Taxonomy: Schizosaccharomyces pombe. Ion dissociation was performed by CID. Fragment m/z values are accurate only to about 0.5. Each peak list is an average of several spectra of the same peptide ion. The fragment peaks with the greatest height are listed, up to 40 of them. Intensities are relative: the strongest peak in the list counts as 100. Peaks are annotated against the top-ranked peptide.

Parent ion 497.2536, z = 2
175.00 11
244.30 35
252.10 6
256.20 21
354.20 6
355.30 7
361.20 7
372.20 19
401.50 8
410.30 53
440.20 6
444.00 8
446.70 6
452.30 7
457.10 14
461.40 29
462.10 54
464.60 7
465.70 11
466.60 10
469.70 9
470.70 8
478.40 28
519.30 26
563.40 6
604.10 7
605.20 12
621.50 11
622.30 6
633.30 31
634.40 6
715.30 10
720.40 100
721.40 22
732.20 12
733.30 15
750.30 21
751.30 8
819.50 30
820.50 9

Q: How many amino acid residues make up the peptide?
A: Residues: 9.

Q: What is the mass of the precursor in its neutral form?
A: Mass (neutral) 992.493 Da, computed as (m/z − 1.00728) × 2.

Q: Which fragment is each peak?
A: b2 175.00, y2 244.30, b3-H2O 256.20, y3-H2O 354.20, y3-NH3 355.30, b4 361.20, y3 372.20, y7++ 410.30, b5-H2O 457.10, y4 519.30, b6-NH3 605.20, b6 622.30, y5 633.30, y5 iso1 634.40, y6 720.40, y6 iso1 721.40, b7-NH3 733.30, b7 750.30, b7 iso1 751.30, y7 819.50, y7 iso1 820.50

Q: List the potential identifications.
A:
- SSVSNFQPK, probability 99%

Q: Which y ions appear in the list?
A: y2, y3, y4, y5, y6 and y7.

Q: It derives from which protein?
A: Probable pyruvate dehydrogenase protein X component, mitochondrial (SPCC1259.09c, O94709), residues 333 to 341.